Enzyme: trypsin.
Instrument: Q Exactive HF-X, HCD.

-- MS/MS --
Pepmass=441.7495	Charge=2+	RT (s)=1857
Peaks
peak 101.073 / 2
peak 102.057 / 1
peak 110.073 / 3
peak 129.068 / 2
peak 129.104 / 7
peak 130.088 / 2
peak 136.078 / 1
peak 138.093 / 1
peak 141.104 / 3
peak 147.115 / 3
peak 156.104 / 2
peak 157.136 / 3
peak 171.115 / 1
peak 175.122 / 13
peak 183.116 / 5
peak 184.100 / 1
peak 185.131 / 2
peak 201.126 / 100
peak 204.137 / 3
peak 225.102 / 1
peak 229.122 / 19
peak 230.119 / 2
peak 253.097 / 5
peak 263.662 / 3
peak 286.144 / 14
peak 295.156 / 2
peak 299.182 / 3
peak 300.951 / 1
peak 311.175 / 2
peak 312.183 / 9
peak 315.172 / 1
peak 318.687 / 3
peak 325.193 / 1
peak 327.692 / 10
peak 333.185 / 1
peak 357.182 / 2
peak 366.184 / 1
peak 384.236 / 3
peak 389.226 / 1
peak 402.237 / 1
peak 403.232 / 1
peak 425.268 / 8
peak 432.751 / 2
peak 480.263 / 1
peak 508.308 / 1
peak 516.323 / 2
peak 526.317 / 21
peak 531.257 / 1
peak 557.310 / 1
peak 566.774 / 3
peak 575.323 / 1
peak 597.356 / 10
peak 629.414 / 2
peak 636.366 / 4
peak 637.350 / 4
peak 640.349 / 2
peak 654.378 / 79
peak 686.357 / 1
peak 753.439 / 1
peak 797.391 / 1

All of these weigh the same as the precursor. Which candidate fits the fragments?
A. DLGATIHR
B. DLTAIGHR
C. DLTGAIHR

A: DLGATIHR. For the b and y ions, the match counts are 13 for A, 6 for B and 7 for C.

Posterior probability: 0.99
Marked peaks:
- 175.122: y1
- 312.183: y2
- 425.268: y3
- 526.317: y4
- 263.662: y4++
- 597.356: y5
- 299.182: y5++
- 654.378: y6
- 327.692: y6++
- 384.236: y7++
- 229.122: b2
- 286.144: b3
- 357.182: b4
- 295.156: y2-NH3
- 508.308: y4-H2O
- 636.366: y6-H2O
- 637.350: y6-NH3
- 318.687: y6-H2O++
- 201.126: a2
- 101.073: internal-GA-CO
- 129.068: internal-GA
- 171.115: internal-LG
- 230.119: internal-GAT
- 110.073: H immonium